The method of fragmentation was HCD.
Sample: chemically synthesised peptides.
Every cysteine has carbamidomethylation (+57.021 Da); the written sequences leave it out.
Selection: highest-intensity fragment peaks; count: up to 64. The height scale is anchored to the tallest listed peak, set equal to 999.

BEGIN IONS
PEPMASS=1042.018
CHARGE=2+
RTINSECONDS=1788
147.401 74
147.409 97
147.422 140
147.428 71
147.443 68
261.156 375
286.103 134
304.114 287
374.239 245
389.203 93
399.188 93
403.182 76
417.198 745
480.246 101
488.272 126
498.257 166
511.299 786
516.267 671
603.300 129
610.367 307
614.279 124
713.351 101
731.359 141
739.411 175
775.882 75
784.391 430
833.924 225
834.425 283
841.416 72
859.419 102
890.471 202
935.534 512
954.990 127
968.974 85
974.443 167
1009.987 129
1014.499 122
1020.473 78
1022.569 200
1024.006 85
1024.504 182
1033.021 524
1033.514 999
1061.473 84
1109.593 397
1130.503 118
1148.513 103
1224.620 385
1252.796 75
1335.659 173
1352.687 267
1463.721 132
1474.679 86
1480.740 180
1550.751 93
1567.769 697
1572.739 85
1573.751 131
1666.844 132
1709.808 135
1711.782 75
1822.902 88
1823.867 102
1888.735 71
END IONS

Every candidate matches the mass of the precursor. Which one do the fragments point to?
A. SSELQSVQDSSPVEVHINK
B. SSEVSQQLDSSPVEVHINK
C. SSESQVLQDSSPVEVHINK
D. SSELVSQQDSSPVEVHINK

Option D.

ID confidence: very high
Peak assignments:
261.156  y2
374.239  y3
511.299  y4
610.367  y5
739.411  y6
935.534  y8
1022.569  y9
1109.593  y10
1224.620  y11
1352.687  y12
1480.740  y13
1567.769  y14
784.391  y14 2+
1666.844  y15
833.924  y15 2+
890.471  y16 2+
954.990  y17 2+
304.114  b3
417.198  b4
516.267  b5
603.300  b6
731.359  b7
859.419  b8
974.443  b9
1061.473  b10
1148.513  b11
1572.739  b15
1709.808  b16
1822.902  b17
968.974  b18 2+
1335.659  y12-NH3
1463.721  y13-NH3
1550.751  y14-NH3
775.882  y14-NH3 2+
286.103  b3-H2O
399.188  b4-H2O
498.257  b5-H2O
713.351  b7-H2O
841.416  b8-H2O
1130.503  b11-H2O
389.203  a4
488.272  a5
1033.021  precursor-H2O 2+
1033.514  precursor-NH3 2+
834.425  y15 2+ M+1
1573.751  b15 M+1